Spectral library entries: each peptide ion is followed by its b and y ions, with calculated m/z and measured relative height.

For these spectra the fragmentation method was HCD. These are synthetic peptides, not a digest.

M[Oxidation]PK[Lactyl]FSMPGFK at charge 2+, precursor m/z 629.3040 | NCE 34
448.2554, 100 (y4) | 813.3964, 57 (y7) | 555.7863, 40 (y9^2) | 666.3279, 32 (y6) |
147.1128, 31 (y1) | 1013.5125, 22 (y8) | 1110.5652, 17 (y9) | 294.1812, 16 (y2) |
579.2960, 14 (y5) | 445.2115, 14 (b3) | 351.2027, 12 (y3) | 245.0954, 4 (b2) |
810.3525, 4 (b6) | 592.2800, 4 (b4) | 679.3120, 3 (b5) | 507.2599, 2 (y8^2)

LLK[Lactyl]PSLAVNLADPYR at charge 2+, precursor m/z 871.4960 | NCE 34
1315.7004, 100 (y12) | 435.2350, 66 (y3) | 427.2915, 23 (b3) | 1018.5316, 16 (y9) |
848.4261, 10 (y7) | 947.4945, 10 (y8) | 175.1190, 10 (y1) | 1218.6477, 9 (y11) |
227.1754, 8 (b2) | 1131.6157, 6 (y10) | 550.2620, 4 (y4) | 621.2991, 3 (y5) |
758.4119, 3 (y13^2) | 1515.8165, 3 (y13) | 734.3832, 2 (y6) | 658.3539, 2 (y12^2) |
524.3442, 1 (b4)

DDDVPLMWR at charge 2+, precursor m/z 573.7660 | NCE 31
702.3755, 100 (y5) | 346.0881, 77 (b3) | 231.0612, 32 (b2) | 351.6914, 11 (y5^2) |
175.1190, 11 (y1) | 916.4709, 8 (y7) | 492.2387, 7 (y3) | 801.4440, 6 (y6) |
605.3228, 5 (y4) | 361.1983, 4 (y2) | 445.1565, 2 (b4) | 401.2256, 1 (y6^2) |
1031.4979, 1 (y8) | 303.1650, 1 (y4^2)

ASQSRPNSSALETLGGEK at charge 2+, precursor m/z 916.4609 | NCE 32
390.1983, 100 (y4) | 333.1768, 97 (y3) | 604.3301, 66 (y6) | 1228.5917, 45 (b12) |
1329.6393, 39 (b13) | 503.2824, 38 (y5) | 614.7994, 35 (b12^2) | 530.2681, 35 (b5) |
147.1128, 33 (y1) | 276.1554, 31 (y2) | 1099.5491, 30 (b11) | 986.4650, 29 (b10) |
1442.7234, 29 (b14) | 1302.6536, 27 (y13) | 733.3727, 27 (y7) | 846.4567, 21 (y8) |
843.4081, 17 (b17^2) | 1556.7664, 15 (b16) | 837.4263, 14 (y16^2) | 880.9423, 14 (y17^2) |
1685.8090, 14 (b17) | 1499.7449, 14 (b15) | 665.3233, 11 (b13^2) | 1004.5259, 9 (y10) |
741.3638, 8 (b7) | 458.2176, 7 (b9^2) | 287.1350, 4 (b3) | 159.0764, 4 (b2) |
493.7361, 4 (b10^2) | 627.3209, 3 (b6) | 773.3970, 3 (y15^2)

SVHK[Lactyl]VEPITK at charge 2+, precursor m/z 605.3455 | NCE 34
512.2953, 100 (y8^2) | 248.1605, 60 (y2) | 458.2973, 53 (y4) | 752.3937, 46 (b6) |
886.5244, 46 (y7) | 324.1666, 40 (b3) | 524.2827, 40 (b4) | 686.4083, 33 (y6) |
623.3511, 28 (b5) | 147.1128, 27 (y1) | 1023.5833, 19 (y8) | 425.2269, 13 (b7^2) |
587.3399, 12 (y5) | 962.5306, 8 (b8) | 849.4465, 7 (b7) | 187.1077, 5 (b2) |
561.8295, 5 (y9^2) | 376.7005, 5 (b6^2) | 361.2445, 4 (y3) | 1063.5782, 2 (b9) |
443.7658, 2 (y7^2) | 532.2928, 2 (b9^2) | 481.7689, 1 (b8^2)

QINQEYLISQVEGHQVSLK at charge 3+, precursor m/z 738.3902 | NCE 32
1211.6378, 100 (y11) | 242.1499, 91 (b2) | 147.1128, 89 (y1) | 768.4363, 81 (y7) |
356.1928, 69 (b3) | 347.2289, 69 (y3) | 800.9383, 60 (y14^2) | 498.7773, 46 (y9^2) |
606.3226, 43 (y11^2) | 613.2940, 43 (b5) | 1124.6058, 34 (y10) | 996.5472, 33 (y9) |
662.8646, 33 (y12^2) | 446.2973, 25 (y4) | 986.5104, 25 (y17^2) | 1217.6161, 20 (b10) |
260.1969, 19 (y2) | 1437.8060, 19 (y13) | 1324.7219, 18 (y12) | 711.4148, 17 (y6) |
776.3574, 17 (b6) | 574.3559, 14 (y5) | 719.4066, 12 (y13^2) | 384.7218, 8 (y7^2) |
1316.6844, 8 (b11) | 889.4414, 5 (b7) | 820.4073, 4 (b14^2) | 1600.8694, 3 (y14) |
449.2431, 3 (y8^2) | 865.4596, 3 (y15^2)

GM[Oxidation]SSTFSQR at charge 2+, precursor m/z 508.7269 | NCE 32
812.3897, 100 (y7) | 205.0641, 41 (b2) | 725.3577, 32 (y6) | 638.3256, 26 (y5) |
537.2780, 24 (y4) | 390.2096, 20 (y3) | 292.0962, 11 (b3) | 175.1190, 11 (y1) |
303.1775, 5 (y2) | 269.1426, 1 (y4^2) | 319.6665, 1 (y5^2) | 379.1282, 1 (b4) |
627.2443, 1 (b6)